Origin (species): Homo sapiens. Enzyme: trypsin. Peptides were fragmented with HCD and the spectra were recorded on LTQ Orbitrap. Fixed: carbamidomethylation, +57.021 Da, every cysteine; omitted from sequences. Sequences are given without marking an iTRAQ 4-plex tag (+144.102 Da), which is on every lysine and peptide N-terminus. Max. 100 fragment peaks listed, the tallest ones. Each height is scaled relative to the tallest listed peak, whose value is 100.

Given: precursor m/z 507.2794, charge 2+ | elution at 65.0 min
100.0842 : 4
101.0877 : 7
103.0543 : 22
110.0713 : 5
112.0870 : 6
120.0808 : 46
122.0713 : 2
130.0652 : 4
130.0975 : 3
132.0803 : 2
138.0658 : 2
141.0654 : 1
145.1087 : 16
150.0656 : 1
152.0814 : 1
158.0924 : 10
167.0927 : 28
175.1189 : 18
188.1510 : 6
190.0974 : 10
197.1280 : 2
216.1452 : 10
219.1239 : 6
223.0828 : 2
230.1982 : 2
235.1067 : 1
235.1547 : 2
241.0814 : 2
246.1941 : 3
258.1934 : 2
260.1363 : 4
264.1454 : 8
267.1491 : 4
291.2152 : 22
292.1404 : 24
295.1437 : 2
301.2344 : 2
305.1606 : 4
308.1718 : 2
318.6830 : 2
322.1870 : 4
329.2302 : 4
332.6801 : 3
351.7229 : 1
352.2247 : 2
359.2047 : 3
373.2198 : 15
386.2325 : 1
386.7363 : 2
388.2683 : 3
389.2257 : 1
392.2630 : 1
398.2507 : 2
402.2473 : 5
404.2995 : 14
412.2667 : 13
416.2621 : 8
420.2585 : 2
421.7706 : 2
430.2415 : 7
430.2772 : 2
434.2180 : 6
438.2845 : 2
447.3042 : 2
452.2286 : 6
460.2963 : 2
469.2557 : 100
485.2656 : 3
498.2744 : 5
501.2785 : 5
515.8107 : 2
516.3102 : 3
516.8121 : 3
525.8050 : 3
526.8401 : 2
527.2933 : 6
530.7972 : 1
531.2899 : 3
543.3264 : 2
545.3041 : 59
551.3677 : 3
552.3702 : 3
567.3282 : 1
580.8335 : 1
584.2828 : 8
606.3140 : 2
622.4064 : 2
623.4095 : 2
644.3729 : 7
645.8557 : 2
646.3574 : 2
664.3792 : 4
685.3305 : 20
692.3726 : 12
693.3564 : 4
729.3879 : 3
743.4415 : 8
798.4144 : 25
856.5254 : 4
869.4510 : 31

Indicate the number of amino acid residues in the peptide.
7 residues.

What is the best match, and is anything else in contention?
ALTDFFR, 99%

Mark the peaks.
m/z 175.1189: y_1
m/z 322.1870: y_2
m/z 469.2557: y_3
m/z 584.2828: y_4
m/z 685.3305: y_5
m/z 798.4144: y_6
m/z 216.1452: b_1
m/z 329.2302: b_2
m/z 430.2772: b_3
m/z 545.3041: b_4
m/z 692.3726: b_5
m/z 158.0924: y_1-NH3
m/z 305.1606: y_2-NH3
m/z 452.2286: y_3-NH3
m/z 412.2667: b_3-H2O
m/z 527.2933: b_4-H2O
m/z 188.1510: a_1
m/z 301.2344: a_2
m/z 664.3792: a_5
m/z 498.2744: precursor-H2O^2+
m/z 267.1491: int. FF-CO
m/z 295.1437: int. FF
m/z 112.0870: imm. R-NH3
m/z 120.0808: imm. F
m/z 145.1087: whole tag

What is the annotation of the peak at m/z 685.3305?
For m/z 685.3305, the assignment is y_5: the last 5 residues (TDFFR), charge 1+.